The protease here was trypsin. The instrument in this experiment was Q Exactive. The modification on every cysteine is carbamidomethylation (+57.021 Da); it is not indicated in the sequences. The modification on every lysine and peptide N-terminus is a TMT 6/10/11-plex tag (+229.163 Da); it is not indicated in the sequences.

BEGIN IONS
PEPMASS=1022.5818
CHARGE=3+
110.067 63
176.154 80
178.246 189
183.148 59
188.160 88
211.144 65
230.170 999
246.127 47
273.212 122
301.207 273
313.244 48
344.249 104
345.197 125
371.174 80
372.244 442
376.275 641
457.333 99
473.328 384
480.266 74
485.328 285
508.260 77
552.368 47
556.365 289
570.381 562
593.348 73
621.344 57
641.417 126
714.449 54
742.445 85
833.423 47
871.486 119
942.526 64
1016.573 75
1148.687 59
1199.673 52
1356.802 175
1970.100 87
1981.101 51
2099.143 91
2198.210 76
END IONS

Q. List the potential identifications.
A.
1. AAIAWEAGKPLCIEEVEVAPPK (0.99)

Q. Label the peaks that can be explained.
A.
183.148	PL-CO internal
211.144	PL internal
230.170	tag ion
273.212	a1
301.207	b1
344.249	a2
371.174	PLC internal
372.244	b2
376.275	y1
457.333	a3
473.328	y2
485.328	b3
552.368	y3-H2O
556.365	b4
570.381	y3
641.417	y4
714.449	a5
742.445	b5
871.486	b6
942.526	b7
1016.573	precursor-H2O+++
1356.802	b9

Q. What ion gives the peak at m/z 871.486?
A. That peak, m/z 871.486, is b6: the first 6 residues (AAIAWE), charge 1+.

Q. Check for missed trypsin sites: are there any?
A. Count: 0.

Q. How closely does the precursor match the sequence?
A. Calc. m/z 1022.5819, error -0.1 ppm.